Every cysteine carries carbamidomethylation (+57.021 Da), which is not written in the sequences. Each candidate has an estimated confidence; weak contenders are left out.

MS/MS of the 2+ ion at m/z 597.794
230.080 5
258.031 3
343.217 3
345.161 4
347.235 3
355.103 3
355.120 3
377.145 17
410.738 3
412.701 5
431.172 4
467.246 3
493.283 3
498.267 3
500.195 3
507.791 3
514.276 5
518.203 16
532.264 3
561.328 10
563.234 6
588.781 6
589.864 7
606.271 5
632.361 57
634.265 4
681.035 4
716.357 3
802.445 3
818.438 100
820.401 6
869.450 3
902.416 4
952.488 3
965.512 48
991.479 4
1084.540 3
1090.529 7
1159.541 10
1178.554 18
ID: DNFWAK[hydroxyisobutyryl]AEK, 65%; else DNFWAKAEK[hydroxyisobutyryl], 25%
The site of the modification is ambiguous.
Taxon: Mus musculus; Neutral mass: 1193.573 Da
Peak labels for the leading candidate:
230.080 5 (b2)
258.031 3 (n/a)
343.217 3 (n/a)
345.161 4 (n/a)
347.235 3 (n/a)
355.103 3 (n/a)
355.120 3 (n/a)
377.145 17 (b3)
410.738 3 (n/a)
412.701 5 (n/a)
431.172 4 (n/a)
467.246 3 (n/a)
493.283 3 (n/a)
498.267 3 (n/a)
500.195 3 (n/a)
507.791 3 (n/a)
514.276 5 (n/a)
518.203 16 (n/a)
532.264 3 (n/a)
561.328 10 (y4)
563.234 6 (b4)
588.781 6 (precursor-H2O²⁺)
589.864 7 (n/a)
606.271 5 (a5)
632.361 57 (y5)
634.265 4 (b5)
681.035 4 (n/a)
716.357 3 (n/a)
802.445 3 (n/a)
818.438 100 (y6)
820.401 6 (n/a)
869.450 3 (n/a)
902.416 4 (b7-NH3)
952.488 3 (n/a)
965.512 48 (y7)
991.479 4 (n/a)
1084.540 3 (n/a)
1090.529 7 (n/a)
1159.541 10 (n/a)
1178.554 18 (n/a)

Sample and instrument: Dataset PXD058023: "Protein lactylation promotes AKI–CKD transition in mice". The sample derives from Mus musculus. Experimental condition: material: kidney. enzyme=trypsin. Instrument used: timsTOF Pro. Charge deconvolution was applied to those fragments whose charge was readable.